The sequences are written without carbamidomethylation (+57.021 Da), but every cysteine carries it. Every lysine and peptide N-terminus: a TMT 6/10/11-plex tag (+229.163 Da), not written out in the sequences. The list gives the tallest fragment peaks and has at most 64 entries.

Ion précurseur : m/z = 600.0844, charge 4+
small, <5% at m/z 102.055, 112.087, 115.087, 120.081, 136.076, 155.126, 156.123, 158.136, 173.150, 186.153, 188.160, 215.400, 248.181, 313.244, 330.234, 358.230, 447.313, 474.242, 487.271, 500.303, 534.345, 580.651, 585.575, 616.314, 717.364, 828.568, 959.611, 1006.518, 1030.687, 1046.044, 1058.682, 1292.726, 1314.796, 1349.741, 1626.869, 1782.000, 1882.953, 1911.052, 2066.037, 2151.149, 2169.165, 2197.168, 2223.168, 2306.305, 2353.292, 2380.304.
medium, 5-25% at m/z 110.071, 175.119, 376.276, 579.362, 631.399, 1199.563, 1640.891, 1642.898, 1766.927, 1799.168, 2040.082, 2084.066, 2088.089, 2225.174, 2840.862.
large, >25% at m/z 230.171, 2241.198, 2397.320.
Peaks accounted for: 102.055 = immonium E, 112.087 = immonium R-NH3, 120.081 = immonium F, 230.171 = tag ion, 330.234 = a1, 358.230 = b1, 376.276 = y1, 447.313 = y2, 487.271 = b2, 534.345 = y3, 616.314 = b3, 631.399 = y4, 717.364 = b4, 1292.726 = b7, 1349.741 = b8, 1766.927 = b11, 1782.000 = y12, 1911.052 = y13, 2040.082 = y14, 2397.320 = p
Sequence: QEETFAKGTCRPSAK
Probability: 99%
Mods: only the fixed ones | Formula: C95[13C]12H176N25[15N]3O31S | Precursor error: -0.2 ppm | Intensity explained: 45% | Cleavages seen: 10 of 14 | Species: Homo sapiens | Measured neutral mass: 2396.308 Da

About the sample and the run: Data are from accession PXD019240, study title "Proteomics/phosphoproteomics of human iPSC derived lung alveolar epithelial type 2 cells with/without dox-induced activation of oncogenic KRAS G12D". Material from Homo sapiens was analysed. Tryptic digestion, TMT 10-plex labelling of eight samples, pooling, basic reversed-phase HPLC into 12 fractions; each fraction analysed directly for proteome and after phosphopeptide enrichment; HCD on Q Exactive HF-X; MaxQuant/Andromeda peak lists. Experimental condition: strain: iPSC line with NKX2-1 GFP and SFTPC tdTomato reporters; material: iPSC-derived alveolar epithelial type 2 cells; genotype: doxycycline-inducible KRAS G12D in AAVS1; extract: whole proteome; tmt mix: doxycycline vs vehicle. Digestion protease: trypsin. Instrument of acquisition: Q Exactive HF-X. Multiply charged fragments may be listed at their singly charged m/z, since the data were charge-deconvoluted.